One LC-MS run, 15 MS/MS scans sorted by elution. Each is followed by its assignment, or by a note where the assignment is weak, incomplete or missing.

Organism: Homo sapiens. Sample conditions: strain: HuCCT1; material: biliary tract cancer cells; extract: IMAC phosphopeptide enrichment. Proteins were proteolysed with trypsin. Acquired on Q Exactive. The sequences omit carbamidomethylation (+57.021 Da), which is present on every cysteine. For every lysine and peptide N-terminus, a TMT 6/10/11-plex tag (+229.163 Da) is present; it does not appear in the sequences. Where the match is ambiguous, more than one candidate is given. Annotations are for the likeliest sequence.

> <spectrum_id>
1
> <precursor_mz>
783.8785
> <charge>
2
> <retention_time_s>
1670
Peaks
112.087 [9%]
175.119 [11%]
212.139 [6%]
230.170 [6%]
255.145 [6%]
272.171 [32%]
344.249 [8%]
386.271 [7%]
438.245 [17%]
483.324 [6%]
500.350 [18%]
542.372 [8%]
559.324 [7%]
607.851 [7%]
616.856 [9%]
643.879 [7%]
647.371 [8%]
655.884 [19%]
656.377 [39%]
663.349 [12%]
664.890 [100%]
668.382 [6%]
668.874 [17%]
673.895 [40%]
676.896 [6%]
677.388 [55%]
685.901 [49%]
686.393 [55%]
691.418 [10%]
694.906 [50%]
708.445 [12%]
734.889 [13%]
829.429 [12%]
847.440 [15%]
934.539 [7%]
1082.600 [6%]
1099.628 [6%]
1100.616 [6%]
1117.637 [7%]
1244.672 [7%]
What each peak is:
- y1, 175.12
- y2, 272.17
- b1, 386.27
- b2, 542.37
- y2-NH3, 255.15
- y4-H3PO4, 438.25
- y6-H3PO4, 663.35
- b4-H3PO4, 708.45
- p-H3PO4^2, 734.89
- imm. R-NH3, 112.09
- cleaved tag, 230.17
Sequences that fit:
#1 RRPS[Phospho]PQPS[Phospho]PR 99%
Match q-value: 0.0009
Source protein: Serine/arginine repetitive matrix protein 2 (SRRM2, Q9UQ35)
Taxon: Homo sapiens
Precursor neutral mass: 1565.742 Da

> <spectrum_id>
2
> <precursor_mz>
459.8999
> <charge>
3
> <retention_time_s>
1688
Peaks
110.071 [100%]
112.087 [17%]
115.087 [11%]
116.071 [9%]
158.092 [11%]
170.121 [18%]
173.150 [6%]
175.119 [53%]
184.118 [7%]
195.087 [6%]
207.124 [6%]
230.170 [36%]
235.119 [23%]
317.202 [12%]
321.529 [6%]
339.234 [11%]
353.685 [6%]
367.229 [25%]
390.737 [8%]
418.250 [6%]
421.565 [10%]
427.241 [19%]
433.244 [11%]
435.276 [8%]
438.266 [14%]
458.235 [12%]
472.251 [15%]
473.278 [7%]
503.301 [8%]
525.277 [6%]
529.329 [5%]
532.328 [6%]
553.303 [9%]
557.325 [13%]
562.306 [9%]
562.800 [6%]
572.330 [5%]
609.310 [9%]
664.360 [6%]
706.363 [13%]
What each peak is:
- y1, 175.12
- b1, 317.20
- b2, 418.25
- y1-NH3, 158.09
- y4-H3PO4, 472.25
- y5-H3PO4, 609.31
- y6-H3PO4, 706.36
- y6-H3PO4^2, 353.69
- b3-NH3, 557.33
- b8-H3PO4^2, 553.30
- p-H3PO4^3, 427.24
- PH-CO internal, 207.12
- PH internal, 235.12
- imm. H, 110.07
- imm. R-NH3, 112.09
- cleaved tag, 230.17
Sequences that fit:
#1 STRPHS[Phospho]LDR 98%
Source protein: Innate immunity activator protein (INAVA, Q3KP66)
Taxon: Homo sapiens
Precursor neutral mass: 1376.678 Da

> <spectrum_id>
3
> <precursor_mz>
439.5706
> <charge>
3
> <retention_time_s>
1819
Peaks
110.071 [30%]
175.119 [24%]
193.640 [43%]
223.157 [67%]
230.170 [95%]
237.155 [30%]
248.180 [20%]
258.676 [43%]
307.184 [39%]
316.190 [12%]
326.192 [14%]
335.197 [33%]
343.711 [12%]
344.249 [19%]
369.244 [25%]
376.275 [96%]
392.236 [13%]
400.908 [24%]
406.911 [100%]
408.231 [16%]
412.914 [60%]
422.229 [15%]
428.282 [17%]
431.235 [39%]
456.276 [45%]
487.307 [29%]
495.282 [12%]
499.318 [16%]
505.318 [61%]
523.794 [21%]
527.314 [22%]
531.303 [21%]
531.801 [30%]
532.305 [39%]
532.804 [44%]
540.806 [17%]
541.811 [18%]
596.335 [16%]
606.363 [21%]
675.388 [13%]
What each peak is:
- y1, 376.28
- y2, 505.32
- y3, 606.36
- b1^2, 193.64
- b2^2, 237.16
- y2-H2O, 487.31
- y4-H3PO4, 675.39
- b2-NH3, 456.28
- b3-NH3, 527.31
- b4-H3PO4^2, 307.18
- b6-H3PO4^2, 422.23
- p-H3PO4^3, 406.91
- cleaved tag, 230.17
Sequences that fit:
#1 RSAS[Phospho]TEK 95%
Source protein: MAP7 domain-containing protein 3 (MAP7D3, Q8IWC1)
Taxon: Homo sapiens
Precursor neutral mass: 1315.690 Da

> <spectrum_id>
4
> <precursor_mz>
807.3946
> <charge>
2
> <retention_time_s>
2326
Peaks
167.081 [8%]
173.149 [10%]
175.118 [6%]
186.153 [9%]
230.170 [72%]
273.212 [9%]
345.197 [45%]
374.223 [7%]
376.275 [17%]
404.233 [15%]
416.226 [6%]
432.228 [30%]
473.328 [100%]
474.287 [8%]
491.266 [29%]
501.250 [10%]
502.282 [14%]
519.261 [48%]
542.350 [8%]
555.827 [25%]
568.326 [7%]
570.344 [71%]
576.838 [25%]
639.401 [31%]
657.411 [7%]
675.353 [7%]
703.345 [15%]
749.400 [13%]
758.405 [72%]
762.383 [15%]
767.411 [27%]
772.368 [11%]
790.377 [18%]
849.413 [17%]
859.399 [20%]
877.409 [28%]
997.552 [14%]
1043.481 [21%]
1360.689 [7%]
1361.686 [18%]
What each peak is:
- y1, 376.28
- y2, 473.33
- b1, 345.20
- b2, 432.23
- b3, 519.26
- b5, 703.35
- b6, 790.38
- b7, 877.41
- y3-H3PO4, 542.35
- y4-H3PO4, 639.40
- y8-H3PO4, 997.55
- b3-H2O, 501.25
- b6-H2O, 772.37
- b7-H2O, 859.40
- b9-H3PO4, 1043.48
- a2, 404.23
- a3, 491.27
- a5, 675.35
- a6, 762.38
- a7, 849.41
- p-H3PO4^2, 758.41
- cleaved tag, 230.17
Sequences that fit:
#1 DSSPSSSPS[Phospho]PK 95%
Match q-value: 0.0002
Source protein: Rab11 family-interacting protein 1 (RAB11FIP1, Q6WKZ4)
Taxon: Homo sapiens
Precursor neutral mass: 1612.775 Da

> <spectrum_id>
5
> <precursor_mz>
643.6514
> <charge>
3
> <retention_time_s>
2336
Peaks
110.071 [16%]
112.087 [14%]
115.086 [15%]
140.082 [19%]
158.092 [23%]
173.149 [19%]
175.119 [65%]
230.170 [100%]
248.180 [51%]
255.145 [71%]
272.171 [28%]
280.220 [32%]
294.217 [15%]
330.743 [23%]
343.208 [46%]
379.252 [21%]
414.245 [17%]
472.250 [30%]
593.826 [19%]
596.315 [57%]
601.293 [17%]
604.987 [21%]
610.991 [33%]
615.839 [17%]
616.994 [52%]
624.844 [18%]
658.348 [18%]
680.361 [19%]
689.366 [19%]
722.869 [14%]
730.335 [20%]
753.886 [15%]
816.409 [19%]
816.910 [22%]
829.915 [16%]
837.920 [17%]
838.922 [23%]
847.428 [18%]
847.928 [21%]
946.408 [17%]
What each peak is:
- y1, 175.12
- y2, 272.17
- y3, 343.21
- y4, 472.25
- y5, 601.29
- y6, 730.34
- y8, 946.41
- b1^2, 294.22
- y1-NH3, 158.09
- y2-NH3, 255.15
- b3-H3PO4^2, 379.25
- b7-H3PO4^2, 615.84
- b8-H3PO4^2, 680.36
- p-H3PO4^3, 610.99
- imm. R-NH3, 112.09
- cleaved tag, 230.17
Sequences that fit:
#1 KTS[Phospho]QSEEEEAPR 75%
#2 KT[Phospho]SQSEEEEAPR 20%
These differ only in where the modification sits.
Source protein: [F-actin]-monooxygenase MICAL3 (MICAL3, Q7RTP6)
Taxon: Homo sapiens
Precursor neutral mass: 1927.932 Da

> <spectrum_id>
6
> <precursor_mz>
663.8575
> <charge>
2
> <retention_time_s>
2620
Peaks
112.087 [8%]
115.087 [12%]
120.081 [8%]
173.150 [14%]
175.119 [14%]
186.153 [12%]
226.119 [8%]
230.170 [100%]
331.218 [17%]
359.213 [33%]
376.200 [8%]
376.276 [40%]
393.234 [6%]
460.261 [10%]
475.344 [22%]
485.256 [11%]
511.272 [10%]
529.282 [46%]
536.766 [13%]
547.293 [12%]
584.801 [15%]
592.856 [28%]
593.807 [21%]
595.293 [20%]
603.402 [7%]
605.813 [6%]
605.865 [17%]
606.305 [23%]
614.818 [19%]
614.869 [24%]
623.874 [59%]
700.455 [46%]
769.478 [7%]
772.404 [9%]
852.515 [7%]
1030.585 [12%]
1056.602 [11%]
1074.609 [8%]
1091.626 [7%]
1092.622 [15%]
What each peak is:
- y1, 376.28
- y2, 475.34
- y3, 603.40
- y4, 700.46
- b1, 359.21
- b2, 460.26
- y5-H3PO4, 769.48
- b3-H3PO4, 529.28
- a1, 331.22
- p-H3PO4^2, 614.87
- cleaved tag, 230.17
Sequences that fit:
#1 ETS[Phospho]PQVK 99%
Source protein: RNA exonuclease 4 (REXO4, Q9GZR2)
Taxon: Homo sapiens
Precursor neutral mass: 1325.700 Da

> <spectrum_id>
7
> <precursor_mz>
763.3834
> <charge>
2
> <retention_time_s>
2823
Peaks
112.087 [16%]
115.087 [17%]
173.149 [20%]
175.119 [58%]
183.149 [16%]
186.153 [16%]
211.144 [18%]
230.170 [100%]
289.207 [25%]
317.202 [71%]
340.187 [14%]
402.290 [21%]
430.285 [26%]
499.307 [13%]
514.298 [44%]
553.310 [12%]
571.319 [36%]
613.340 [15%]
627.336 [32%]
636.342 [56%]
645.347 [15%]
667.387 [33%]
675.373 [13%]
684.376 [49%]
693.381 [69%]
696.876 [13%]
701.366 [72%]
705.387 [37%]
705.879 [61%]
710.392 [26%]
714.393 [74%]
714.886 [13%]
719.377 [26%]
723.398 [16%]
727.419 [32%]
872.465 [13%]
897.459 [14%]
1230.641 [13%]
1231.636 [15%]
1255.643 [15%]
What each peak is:
- y1, 175.12
- y4, 514.30
- y6, 727.42
- b1, 317.20
- b2, 430.29
- y6-NH3, 710.39
- b3-H3PO4, 499.31
- b5-H3PO4, 701.37
- b10-H3PO4^2, 627.34
- a1, 289.21
- a2, 402.29
- p-H3PO4^2, 714.39
- PLE internal, 340.19
- imm. R-NH3, 112.09
- cleaved tag, 230.17
Sequences that fit:
#1 SIS[Phospho]SDGRPLER 65%
#2 SISS[Phospho]DGRPLER 35%
These differ only in where the modification sits.
Source protein: Signal-induced proliferation-associated 1-like protein 1 (SIPA1L1, O43166)
Taxon: Homo sapiens
Precursor neutral mass: 1524.752 Da

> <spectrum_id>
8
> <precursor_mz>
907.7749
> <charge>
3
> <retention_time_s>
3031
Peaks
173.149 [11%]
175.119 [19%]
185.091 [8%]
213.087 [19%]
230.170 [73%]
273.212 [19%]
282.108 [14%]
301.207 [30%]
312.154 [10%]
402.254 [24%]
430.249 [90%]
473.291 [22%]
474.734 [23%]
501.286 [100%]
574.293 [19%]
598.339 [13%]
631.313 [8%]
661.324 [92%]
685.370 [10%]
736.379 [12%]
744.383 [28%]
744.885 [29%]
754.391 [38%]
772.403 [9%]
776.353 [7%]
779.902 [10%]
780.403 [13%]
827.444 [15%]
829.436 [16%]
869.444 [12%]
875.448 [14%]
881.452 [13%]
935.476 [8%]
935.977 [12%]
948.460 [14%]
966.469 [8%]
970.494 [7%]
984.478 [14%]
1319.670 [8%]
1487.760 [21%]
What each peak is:
- y1, 175.12
- y6, 574.29
- y7, 661.32
- y8, 776.35
- y11, 1319.67
- y13, 1487.76
- y13^2, 744.38
- y14^2, 779.90
- y15^2, 829.44
- y17^2, 935.48
- b1, 301.21
- b2, 430.25
- b3, 501.29
- b4, 598.34
- b5, 685.37
- b6-H3PO4, 754.39
- b8-H3PO4, 966.47
- a1, 273.21
- a2, 402.25
- a3, 473.29
- PS internal, 185.09
- PD internal, 213.09
- PDV internal, 312.15
- PAGKED internal, 827.44
- cleaved tag, 230.17
- y13^2 13C, 744.89
- y14^2 13C, 780.40
- y17^2 13C, 935.98
Sequences that fit:
#1 AEAPSS[Phospho]PDVAPAGKEDSPSASGR 98%
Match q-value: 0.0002
Source protein: PHD and RING finger domain-containing protein 1 (PHRF1, Q9P1Y6)
Taxon: Homo sapiens
Precursor neutral mass: 2720.303 Da

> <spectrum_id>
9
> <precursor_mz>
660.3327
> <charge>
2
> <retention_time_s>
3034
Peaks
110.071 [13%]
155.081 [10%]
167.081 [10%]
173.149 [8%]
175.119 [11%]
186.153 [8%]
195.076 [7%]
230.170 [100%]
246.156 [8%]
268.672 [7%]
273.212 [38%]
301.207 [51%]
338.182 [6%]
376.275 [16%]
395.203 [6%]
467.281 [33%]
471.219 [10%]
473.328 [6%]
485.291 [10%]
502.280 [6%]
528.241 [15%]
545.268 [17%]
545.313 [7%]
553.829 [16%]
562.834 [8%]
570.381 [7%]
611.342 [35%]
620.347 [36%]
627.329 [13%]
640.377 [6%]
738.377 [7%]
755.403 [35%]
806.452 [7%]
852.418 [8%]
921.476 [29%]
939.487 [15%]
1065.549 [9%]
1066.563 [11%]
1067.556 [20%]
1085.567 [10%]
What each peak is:
- y1, 175.12
- y5, 545.27
- y7, 755.40
- b1, 301.21
- y4-NH3, 471.22
- y5-NH3, 528.24
- y7-NH3, 738.38
- y9-H3PO4, 921.48
- b3-H3PO4, 467.28
- a1, 273.21
- p-H3PO4^2, 611.34
- PG internal, 155.08
- cleaved tag, 230.17
Sequences that fit:
#1 AS[Phospho]PIPGTPDR 85%
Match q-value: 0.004
Source protein: Signal-induced proliferation-associated 1-like protein 2 (SIPA1L2, Q9P2F8)
Taxon: Homo sapiens
Precursor neutral mass: 1318.651 Da

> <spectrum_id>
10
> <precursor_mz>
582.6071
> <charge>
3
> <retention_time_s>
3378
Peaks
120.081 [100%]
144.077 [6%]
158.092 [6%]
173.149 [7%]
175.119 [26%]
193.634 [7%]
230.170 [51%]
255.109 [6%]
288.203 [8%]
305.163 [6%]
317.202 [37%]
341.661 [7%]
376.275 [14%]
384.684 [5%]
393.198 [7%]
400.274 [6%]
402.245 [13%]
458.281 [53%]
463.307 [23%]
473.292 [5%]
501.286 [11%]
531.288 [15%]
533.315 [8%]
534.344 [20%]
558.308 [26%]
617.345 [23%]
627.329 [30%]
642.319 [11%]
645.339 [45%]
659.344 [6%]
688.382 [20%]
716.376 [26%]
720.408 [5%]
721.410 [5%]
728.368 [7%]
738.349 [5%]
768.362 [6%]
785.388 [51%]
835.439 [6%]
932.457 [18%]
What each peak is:
- y1, 175.12
- y2, 288.20
- y3, 402.25
- y4, 531.29
- y5, 659.34
- b1, 317.20
- b3, 501.29
- b4, 558.31
- b5, 645.34
- b6, 716.38
- y1-NH3, 158.09
- y5-NH3, 642.32
- y6-H3PO4, 728.37
- y7-H3PO4, 785.39
- y7-H3PO4^2, 393.20
- y8-H3PO4, 932.46
- b5-H2O, 627.33
- a3, 473.29
- a5, 617.35
- a6, 688.38
- imm. F, 120.08
- cleaved tag, 230.17
Sequences that fit:
#1 SPSGSAFGS[Phospho]QENLR 99%
Source protein: Dedicator of cytokinesis protein 7 (DOCK7, Q96N67)
Taxon: Homo sapiens
Precursor neutral mass: 1744.799 Da

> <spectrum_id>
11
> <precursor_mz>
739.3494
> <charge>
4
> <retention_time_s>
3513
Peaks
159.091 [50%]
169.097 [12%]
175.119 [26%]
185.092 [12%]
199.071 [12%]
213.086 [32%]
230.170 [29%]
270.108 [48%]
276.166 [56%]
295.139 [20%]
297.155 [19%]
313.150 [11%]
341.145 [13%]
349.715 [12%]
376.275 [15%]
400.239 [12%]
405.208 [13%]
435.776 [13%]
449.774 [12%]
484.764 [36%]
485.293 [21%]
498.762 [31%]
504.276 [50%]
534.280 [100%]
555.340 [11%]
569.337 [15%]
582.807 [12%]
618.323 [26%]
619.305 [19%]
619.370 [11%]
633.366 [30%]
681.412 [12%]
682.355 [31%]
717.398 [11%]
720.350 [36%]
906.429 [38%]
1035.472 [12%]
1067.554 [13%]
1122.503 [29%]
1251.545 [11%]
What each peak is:
- y1, 175.12
- y2, 276.17
- y3, 405.21
- y4, 504.28
- y5, 619.31
- y6, 720.35
- y7, 906.43
- y8, 1035.47
- y9, 1122.50
- y10, 1251.55
- b6^2, 498.76
- b7, 1067.55
- b7^2, 534.28
- b8^2, 582.81
- b9^2, 618.32
- b10^2, 682.36
- b4-H3PO4^2, 349.72
- b5-H3PO4^2, 400.24
- b6-H3PO4^2, 449.77
- b7-H3PO4^2, 485.29
- b9-H3PO4^2, 569.34
- b10-H3PO4^2, 633.37
- AP internal, 169.10
- PD-CO internal, 185.09
- PD internal, 213.09
- PDG internal, 270.11
- PAQ internal, 297.16
- QPD internal, 341.15
- imm. W, 159.09
- cleaved tag, 230.17
Sequences that fit:
#1 RRSS[Phospho]TVAPAQPDGAESEWTDVETR 50%
#2 RRS[Phospho]STVAPAQPDGAESEWTDVETR 45%
These differ only in where the modification sits.
Source protein: Kinesin-like protein KIF23 (KIF23, Q02241)
Taxon: Homo sapiens
Precursor neutral mass: 2953.368 Da

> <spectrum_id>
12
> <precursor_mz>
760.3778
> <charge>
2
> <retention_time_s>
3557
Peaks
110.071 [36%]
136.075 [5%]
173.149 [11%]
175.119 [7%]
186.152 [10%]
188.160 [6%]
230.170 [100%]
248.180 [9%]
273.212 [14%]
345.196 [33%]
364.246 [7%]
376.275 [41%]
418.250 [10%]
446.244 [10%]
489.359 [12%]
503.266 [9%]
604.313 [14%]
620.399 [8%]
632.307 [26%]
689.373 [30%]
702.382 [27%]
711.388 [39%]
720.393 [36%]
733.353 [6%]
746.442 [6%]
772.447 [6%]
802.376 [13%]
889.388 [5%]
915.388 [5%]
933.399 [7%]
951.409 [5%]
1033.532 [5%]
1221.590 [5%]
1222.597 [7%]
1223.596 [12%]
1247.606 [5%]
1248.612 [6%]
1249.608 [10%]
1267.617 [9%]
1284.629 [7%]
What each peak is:
- y1, 376.28
- y2, 489.36
- y3, 620.40
- b1, 345.20
- b2, 446.24
- b3, 503.27
- b4, 632.31
- b5, 733.35
- b6-H3PO4, 802.38
- a2, 418.25
- a4, 604.31
- p-H3PO4^2, 711.39
- cleaved tag, 230.17
Sequences that fit:
#1 DTGETS[Phospho]MLK 95%
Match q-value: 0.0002
Precursor neutral mass: 1518.741 Da

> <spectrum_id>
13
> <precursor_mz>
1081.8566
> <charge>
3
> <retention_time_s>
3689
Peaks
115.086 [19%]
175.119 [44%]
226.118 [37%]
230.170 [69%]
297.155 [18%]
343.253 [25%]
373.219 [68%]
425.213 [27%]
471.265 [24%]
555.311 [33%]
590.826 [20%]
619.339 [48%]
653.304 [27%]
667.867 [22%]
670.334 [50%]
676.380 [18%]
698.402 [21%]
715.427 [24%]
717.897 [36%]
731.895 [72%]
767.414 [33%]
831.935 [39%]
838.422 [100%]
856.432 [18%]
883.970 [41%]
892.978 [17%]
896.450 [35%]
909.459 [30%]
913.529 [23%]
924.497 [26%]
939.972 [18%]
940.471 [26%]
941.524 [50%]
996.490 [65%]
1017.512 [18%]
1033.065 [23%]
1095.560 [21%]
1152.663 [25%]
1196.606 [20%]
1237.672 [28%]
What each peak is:
- y1, 175.12
- y3, 373.22
- b1, 343.25
- b4, 715.43
- b6, 941.52
- b6^2, 471.27
- b8^2, 555.31
- b9^2, 590.83
- b10, 1237.67
- b10^2, 619.34
- b11^2, 667.87
- b12^2, 731.90
- b13^2, 767.41
- b14^2, 831.94
- b15^2, 896.45
- b16^2, 939.97
- y6-H3PO4, 670.33
- y8-H3PO4, 838.42
- y9-H3PO4, 909.46
- y10-H3PO4, 996.49
- y11-H3PO4, 1095.56
- y12-H3PO4, 1196.61
- b4-NH3, 698.40
- b6-NH3, 924.50
- a6, 913.53
- PQ internal, 226.12
- PQA internal, 297.16
- cleaved tag, 230.17
- b16^2 13C, 940.47
Sequences that fit:
#1 ISREPEPAAGPQAEESATVSAPAPMS[Phospho]PTR 99%
Source protein: Sodium channel modifier 1 (SCNM1, Q9BWG6)
Taxon: Homo sapiens
Precursor neutral mass: 3242.548 Da

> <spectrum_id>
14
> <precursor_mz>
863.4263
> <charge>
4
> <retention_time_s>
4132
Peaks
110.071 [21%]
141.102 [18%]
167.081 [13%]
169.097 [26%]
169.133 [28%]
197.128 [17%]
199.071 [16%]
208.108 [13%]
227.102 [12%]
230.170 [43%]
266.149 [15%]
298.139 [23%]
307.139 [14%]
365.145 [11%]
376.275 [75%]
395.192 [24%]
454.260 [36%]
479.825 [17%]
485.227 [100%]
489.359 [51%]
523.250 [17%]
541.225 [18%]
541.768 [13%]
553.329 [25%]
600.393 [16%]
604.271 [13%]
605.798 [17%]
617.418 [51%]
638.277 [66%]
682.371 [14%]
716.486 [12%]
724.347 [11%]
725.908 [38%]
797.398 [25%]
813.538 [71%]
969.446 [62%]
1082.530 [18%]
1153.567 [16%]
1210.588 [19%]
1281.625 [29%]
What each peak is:
- y1, 376.28
- y2, 489.36
- y3, 617.42
- y4, 716.49
- y5, 813.54
- y11^2, 725.91
- b2, 454.26
- b3, 553.33
- b4, 682.37
- b5, 797.40
- b7, 969.45
- b7^2, 485.23
- b8, 1082.53
- b8^2, 541.77
- b9, 1153.57
- b10, 1210.59
- b10^2, 605.80
- b11, 1281.63
- y3-NH3, 600.39
- AP-CO internal, 141.10
- AP internal, 169.10
- PV-CO internal, 169.13
- PV internal, 197.13
- PE internal, 227.10
- APP internal, 266.15
- PEA internal, 298.14
- PEAP internal, 395.19
- PPAEQ internal, 523.25
- PAEQD internal, 541.23
- PPAEQD internal, 638.28
- imm. H, 110.07
- cleaved tag, 230.17
Sequences that fit:
#1 SHVEDGDIAGAPASS[Phospho]PEAPPAEQDPVQLK 80%
#2 SHVEDGDIAGAPAS[Phospho]SPEAPPAEQDPVQLK 20%
These differ only in where the modification sits.
Source protein: Ribosome-binding protein 1 (RRBP1, Q9P2E9)
Taxon: Homo sapiens
Precursor neutral mass: 3449.676 Da

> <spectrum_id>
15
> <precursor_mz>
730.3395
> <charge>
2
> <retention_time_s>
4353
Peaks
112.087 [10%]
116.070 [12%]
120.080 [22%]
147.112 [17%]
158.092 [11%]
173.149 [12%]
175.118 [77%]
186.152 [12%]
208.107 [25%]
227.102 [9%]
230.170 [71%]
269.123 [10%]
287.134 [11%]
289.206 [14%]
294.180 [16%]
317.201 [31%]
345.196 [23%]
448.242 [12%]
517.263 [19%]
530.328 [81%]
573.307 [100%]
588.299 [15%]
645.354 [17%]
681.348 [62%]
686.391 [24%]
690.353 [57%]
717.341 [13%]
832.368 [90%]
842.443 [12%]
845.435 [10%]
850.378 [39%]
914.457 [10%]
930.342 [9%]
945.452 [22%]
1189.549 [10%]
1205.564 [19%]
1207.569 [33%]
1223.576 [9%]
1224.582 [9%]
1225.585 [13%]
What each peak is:
- y1, 175.12
- y4, 530.33
- y5, 645.35
- y7, 845.44
- b1, 317.20
- b2, 448.24
- b6, 930.34
- y1-NH3, 158.09
- y2-NH3, 287.13
- y8-H3PO4, 914.46
- b3-H3PO4, 517.26
- b4-H3PO4, 588.30
- b5-H3PO4, 717.34
- b6-H3PO4, 832.37
- b7-H3PO4, 945.45
- a1, 289.21
- p-H3PO4^2, 681.35
- imm. R-NH3, 112.09
- cleaved tag, 230.17
Sequences that fit:
#1 SMS[Phospho]AEDLLER 99%
Source protein: Protein Shroom3 (SHROOM3, Q8TF72)
Taxon: Homo sapiens
Precursor neutral mass: 1458.664 Da